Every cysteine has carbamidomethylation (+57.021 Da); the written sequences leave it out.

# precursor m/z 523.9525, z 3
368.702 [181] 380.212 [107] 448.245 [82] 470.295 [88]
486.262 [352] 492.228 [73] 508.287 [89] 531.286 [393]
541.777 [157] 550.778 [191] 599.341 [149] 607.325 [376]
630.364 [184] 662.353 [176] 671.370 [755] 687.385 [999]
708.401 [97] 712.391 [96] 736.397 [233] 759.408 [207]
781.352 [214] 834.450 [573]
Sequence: DIKIEHFGVVEQR
How sure: high
Modifications: none; Precursor error: +2.9 ppm; Bonds covered: 8 of 12; Neutral mass: 1568.836 Da
Peak annotations:
b6^2	368.702
b4	470.295
y8^2	486.262
internal-KIEH	508.287
y4	531.286
y9-H2O^2	541.777
y9^2	550.778
b5	599.341
y10^2	607.325
y5	630.364
y11-H2O^2	662.353
y11^2	671.370
y6	687.385
a6	708.401
b6	736.397
y7	834.450

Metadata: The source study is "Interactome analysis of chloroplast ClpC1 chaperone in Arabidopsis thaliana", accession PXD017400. The sample was obtained from Arabidopsis thaliana. Sample details: material: rosette leaf, StrepTactin affinity eluate. Protein digestion was performed with trypsin. Spectra from Q Exactive.